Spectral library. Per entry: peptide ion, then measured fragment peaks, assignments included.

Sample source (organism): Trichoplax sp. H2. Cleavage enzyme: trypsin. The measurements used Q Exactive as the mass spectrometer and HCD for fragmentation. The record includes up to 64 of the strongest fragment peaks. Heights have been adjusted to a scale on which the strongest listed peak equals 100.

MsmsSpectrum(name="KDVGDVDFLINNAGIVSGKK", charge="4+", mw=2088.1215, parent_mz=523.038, mz_array=[147.113, 149.045, 155.082, 158.092, 175.119, 177.102, 186.124, 187.109, 198.123, 199.181, 201.123, 211.107, 212.067, 214.118, 228.134, 229.130, 235.107, 244.129, 246.181, 250.119, 261.159, 262.120, 270.108, 301.060, 319.140, 339.130, 343.198, 349.151, 360.225, 367.125, 384.151, 418.206, 419.260, 438.201, 455.226, 466.194, 483.219, 494.285, 506.238, 507.293, 514.759, 515.251, 518.329, 526.246, 540.241, 550.825, 564.315, 607.365, 663.384, 687.300, 688.441, 729.339, 759.471, 777.428, 784.328, 801.355, 872.424, 873.508, 876.415, 892.450, 900.427, 949.473, 987.569, 988.556], intensity_array=[49, 6, 32, 8, 36, 5, 24, 6, 6, 23, 6, 5, 5, 6, 6, 6, 7, 6, 28, 16, 6, 8, 53, 15, 22, 26, 19, 5, 26, 31, 31, 7, 13, 14, 18, 8, 23, 16, 22, 16, 8, 38, 19, 6, 6, 21, 88, 6, 25, 6, 14, 33, 6, 23, 6, 14, 6, 8, 17, 28, 7, 100, 17, 8], ann=["y1", "", "", "", "", "", "", "", "", "", "", "", "", "", "", "", "", "b2", "", "", "", "", "", "", "", "", "b3", "", "", "", "", "", "y4", "", "", "", "", "y10 2+", "", "", "", "b5", "y5", "", "", "y11 2+", "", "y12 2+", "", "", "y7", "b7", "y8", "", "", "", "", "y9", "b8", "", "", "", "y10", ""])
Confidence in the match: very high, 99%

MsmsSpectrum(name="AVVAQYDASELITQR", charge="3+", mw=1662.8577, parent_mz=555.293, mz_array=[120.081, 129.102, 130.086, 136.075, 143.118, 147.113, 157.097, 159.091, 159.113, 171.112, 175.119, 185.091, 185.165, 187.144, 189.087, 197.128, 199.071, 199.180, 200.103, 201.123, 215.139, 217.081, 225.159, 229.118, 230.113, 233.165, 235.107, 249.159, 259.158, 261.971, 270.181, 277.154, 279.097, 286.140, 288.204, 299.172, 303.177, 341.218, 387.198, 404.225, 407.157, 446.277, 461.166, 469.276, 478.194, 504.279, 511.253, 517.309, 541.285, 630.392, 644.314, 688.350, 722.389, 747.365, 759.433, 818.398, 837.419, 846.472, 917.506, 924.446, 988.459, 989.449, 1032.532, 1195.588], intensity_array=[22, 13, 9, 29, 62, 15, 19, 5, 5, 60, 38, 14, 5, 5, 5, 6, 10, 12, 18, 11, 7, 12, 7, 5, 3, 6, 5, 13, 5, 11, 20, 3, 7, 20, 5, 16, 19, 8, 6, 100, 5, 6, 5, 7, 7, 5, 13, 84, 13, 53, 3, 6, 6, 6, 17, 6, 5, 19, 14, 15, 6, 10, 8, 8], ann=["", "", "", "Y immonium", "a2", "", "", "", "", "b2", "y1", "", "", "internal IT-CO", "internal SE-CO", "internal IT-H2O", "internal SE-H2O", "", "internal AQ", "", "internal IT", "internal SE", "", "", "internal TQ", "", "", "", "y4 2+", "", "b3", "", "internal YD", "", "", "internal VAQ", "y2", "b4", "y3-NH3", "y3", "internal QYD", "", "", "b5", "internal AQYD", "", "", "y4", "", "y5", "", "", "", "b7", "y6", "b8", "", "y7", "y8", "", "", "", "y9", "y10"])
Confidence in the match: very high, 99%

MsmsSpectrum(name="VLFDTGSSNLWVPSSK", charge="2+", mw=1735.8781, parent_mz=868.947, mz_array=[120.081, 127.499, 129.102, 130.086, 136.076, 147.113, 155.082, 157.097, 159.092, 167.082, 171.149, 175.119, 184.109, 185.129, 185.165, 187.071, 201.124, 212.102, 213.160, 216.135, 225.125, 226.081, 234.145, 244.093, 244.163, 254.116, 261.160, 263.105, 272.121, 286.138, 301.114, 315.207, 321.177, 347.204, 355.161, 376.186, 400.177, 400.223, 418.183, 418.229, 517.302, 517.366, 566.255, 581.308, 594.253, 703.376, 717.851, 728.372, 1002.117, 1017.524, 1029.528, 1126.584, 1161.596, 1162.597, 1263.639, 1337.683, 1339.706, 1377.680, 1378.688, 1524.749, 1752.389], intensity_array=[17, 2, 7, 2, 3, 4, 1, 3, 2, 2, 2, 6, 2, 2, 27, 2, 3, 13, 26, 3, 1, 2, 8, 2, 2, 2, 2, 2, 2, 3, 2, 2, 3, 2, 2, 2, 2, 4, 2, 100, 13, 2, 2, 2, 3, 4, 2, 8, 2, 2, 3, 15, 3, 3, 2, 10, 2, 3, 3, 2, 2], ann=["F immonium", "", "y1-H2O", "y1-NH3", "", "y1", "", "", "W immonium", "", "", "", "", "", "a2", "", "", "", "b2", "y2-H2O", "", "", "y2", "", "", "", "internal LF", "internal FD", "", "", "", "", "y3", "", "", "internal LFD", "", "y4-H2O", "", "y4", "y5", "", "", "y11 2+", "", "y6", "", "", "", "y9", "", "", "y11", "y11 isotope", "", "", "", "y13", "y13 isotope", "y14", ""])
Confidence in the match: very high, 99%

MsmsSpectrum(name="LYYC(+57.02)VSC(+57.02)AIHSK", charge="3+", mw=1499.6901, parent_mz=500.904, mz_array=[70.066, 72.081, 74.061, 84.045, 84.081, 86.097, 86.101, 88.040, 96.754, 98.060, 101.071, 102.055, 110.072, 120.081, 126.055, 129.102, 130.086, 133.043, 136.076, 136.084, 143.118, 147.113, 157.133, 171.113, 173.128, 175.119, 181.097, 183.113, 185.128, 197.128, 200.139, 201.087, 201.123, 215.139, 225.097, 232.111, 234.144, 242.149, 247.147, 249.159, 274.118, 277.154, 293.662, 299.138, 313.223, 324.101, 342.189, 371.202, 390.716, 391.215, 489.267, 510.258, 555.325, 578.375, 586.322, 606.373, 660.357, 683.369, 691.461, 719.456, 726.327, 781.418, 802.388, 816.443], intensity_array=[29, 30, 6, 5, 11, 95, 2, 2, 2, 3, 3, 6, 9, 17, 3, 19, 5, 6, 100, 2, 8, 9, 23, 4, 5, 7, 12, 3, 8, 2, 3, 2, 2, 1, 3, 7, 10, 7, 3, 45, 3, 7, 3, 6, 3, 8, 5, 7, 2, 4, 3, 5, 3, 3, 7, 8, 10, 4, 5, 4, 11, 2, 7, 3], ann=["", "V immonium", "y1 2+", "", "K-NH3 immonium", "L/I immonium", "", "", "", "", "", "", "H immonium", "", "", "y1-H2O", "y1-NH3", "C(cam) immonium", "Y immonium", "", "", "y1", "internal AI-CO", "", "", "", "", "", "internal AI", "", "", "", "", "", "internal HS", "", "y2", "", "", "a2", "", "b2", "", "", "", "internal YC(+57.02)", "", "y3", "", "", "", "", "y5", "", "", "", "", "", "", "", "", "", "y7", ""])
Confidence in the match: very high, 99%

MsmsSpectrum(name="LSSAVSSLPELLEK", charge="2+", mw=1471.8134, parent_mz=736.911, mz_array=[120.081, 129.102, 130.087, 136.076, 141.102, 143.117, 147.113, 159.077, 169.097, 171.112, 173.128, 175.119, 183.112, 185.092, 185.165, 187.144, 199.180, 201.123, 211.144, 215.139, 227.101, 228.098, 240.133, 246.108, 252.134, 258.144, 261.972, 270.144, 288.156, 323.171, 327.167, 329.183, 331.189, 340.185, 341.181, 345.176, 359.191, 361.003, 364.149, 390.202, 430.265, 440.249, 450.734, 451.229, 453.273, 460.072, 502.323, 546.285, 617.320, 728.418, 764.392, 803.394, 812.493, 841.495, 895.448, 900.457, 928.532, 1015.565, 1032.719, 1114.638, 1115.627, 1185.635, 1272.696, 1273.667], intensity_array=[39, 29, 8, 28, 7, 8, 25, 9, 19, 7, 19, 17, 8, 7, 9, 10, 7, 34, 7, 20, 8, 17, 23, 16, 16, 17, 7, 42, 7, 6, 7, 19, 6, 9, 38, 23, 21, 9, 6, 16, 10, 7, 44, 8, 5, 17, 7, 32, 22, 80, 17, 6, 5, 16, 7, 43, 34, 100, 5, 31, 5, 8, 7, 8], ann=["", "y1-H2O", "y1-NH3", "", "", "internal AV-CO", "y1", "internal SA", "", "internal AV", "a2", "", "b2-H2O", "", "", "", "", "b2", "internal LP", "", "internal PE", "internal SSA-H2O", "", "internal SSA", "", "y2-H2O", "", "b3-H2O", "b3", "", "", "", "", "internal LPE", "b4-H2O", "internal SSAV", "b4", "", "", "", "", "b5-H2O", "", "", "internal LPEL", "", "y4", "", "", "y6", "", "", "", "y7", "", "", "y8", "y9", "", "y10", "", "", "y12", ""])
Confidence in the match: very high, 99%

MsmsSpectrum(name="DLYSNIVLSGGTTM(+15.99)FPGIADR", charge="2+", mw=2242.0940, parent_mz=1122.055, mz_array=[175.119, 201.123, 202.081, 204.087, 229.118, 234.915, 262.757, 272.336, 290.146, 315.166, 341.880, 361.184, 361.223, 365.144, 392.180, 461.201, 478.226, 479.215, 575.245, 576.230, 593.258, 628.340, 642.339, 661.310, 678.349, 689.312, 706.344, 775.405, 805.410, 881.921, 918.496, 922.449, 959.488, 1023.486, 1174.580, 1181.560, 1238.581, 1261.615, 1325.615, 1326.616, 1374.698, 1375.681, 1438.694, 1473.761, 1474.794, 1537.778], intensity_array=[52, 13, 9, 13, 26, 6, 6, 6, 12, 8, 6, 55, 7, 8, 31, 7, 7, 7, 13, 8, 12, 100, 7, 8, 9, 27, 61, 41, 10, 7, 9, 8, 7, 12, 27, 10, 65, 33, 41, 42, 15, 10, 62, 16, 13, 49], ann=["y1", "a2", "internal SN", "", "b2", "", "", "", "y2", "internal SNI", "", "y3", "", "internal YSN", "b3", "b4-H2O", "internal LYSN", "b4", "b5-H2O", "b5-NH3", "b5", "y6", "", "", "a6", "b6-NH3", "b6", "y7", "b7", "", "b8", "y8", "y9-CH4SO", "y9", "y12-CH4SO", "y11", "y12", "y13-CH4SO", "y13", "y13 isotope", "y14-CH4SO", "", "y14", "y15-CH4SO", "", "y15"])
Confidence in the match: very high, 99%